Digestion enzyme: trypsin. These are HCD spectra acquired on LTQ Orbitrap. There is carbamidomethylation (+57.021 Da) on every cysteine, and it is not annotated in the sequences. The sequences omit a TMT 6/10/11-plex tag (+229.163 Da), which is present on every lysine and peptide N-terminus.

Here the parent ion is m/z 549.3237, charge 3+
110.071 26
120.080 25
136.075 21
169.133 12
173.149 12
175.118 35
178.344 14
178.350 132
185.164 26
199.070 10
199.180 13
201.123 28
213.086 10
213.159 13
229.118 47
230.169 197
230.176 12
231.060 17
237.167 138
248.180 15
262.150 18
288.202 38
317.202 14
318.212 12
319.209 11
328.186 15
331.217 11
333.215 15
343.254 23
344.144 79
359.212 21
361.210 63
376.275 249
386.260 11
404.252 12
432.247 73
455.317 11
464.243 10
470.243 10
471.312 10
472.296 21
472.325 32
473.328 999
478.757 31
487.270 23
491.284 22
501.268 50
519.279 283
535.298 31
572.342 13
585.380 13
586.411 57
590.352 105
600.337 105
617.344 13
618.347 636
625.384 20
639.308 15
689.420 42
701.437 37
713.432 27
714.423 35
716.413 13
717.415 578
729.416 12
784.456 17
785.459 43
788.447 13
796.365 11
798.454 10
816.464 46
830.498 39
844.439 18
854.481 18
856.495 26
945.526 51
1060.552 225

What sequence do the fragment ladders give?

Precursor (3+) at m/z 549.3237: neutral mass 1644.949 Da.

The y ions, taken from the C-terminus, build up from water plus a proton (19.018):
y1 376.275: +357.257 = K(+229.16)
y2 473.328: +97.053 = P
y3 586.411: +113.083 = L/I
y4 701.437: +115.026 = D
y5 816.464: +115.027 = D
Step from the last y ion to MH+: 829.49 = an unresolved gap

b series | from N-terminus | start H+ (1.007):
b1 361.210: +360.203 = M with the terminal +229.16
b2 432.247: +71.037 = A
b3 519.279: +87.032 = S
b4 618.347: +99.068 = V
b5 717.415: +99.068 = V
b6 830.498: +113.083 = L/I
b7 945.526: +115.028 = D
b8 1060.552: +115.026 = D
Step from the last b ion to MH+ less water: 567.39 = an unresolved gap

Sequence matched: MASVVIDDLPK (theoretical mass 1644.953 Da). The steps do not tell L from I, so the letters chosen there are not shown by the ladders.

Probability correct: 99%
Peak labels: int. VI-CO at 185.164; int. ID-CO at 201.123; int. VI at 213.159; int. ID at 229.118; intact tag at 230.169; int. DD at 231.060; y2++ at 237.167; int. VID at 328.186; a1 at 333.215; int. IDD at 344.144; b1 at 361.210; y1 at 376.275; a2 at 404.252; b2 at 432.247; y2-H2O at 455.317; y2 at 473.328; a3 at 491.284; b3-H2O at 501.268; b3 at 519.279; y3 at 586.411; a4 at 590.352; b4-H2O at 600.337; b4 at 618.347; a5 at 689.420; y4 at 701.437; b5 at 717.415; y5-H2O at 798.454; y5 at 816.464; b6 at 830.498; b7 at 945.526; b8 at 1060.552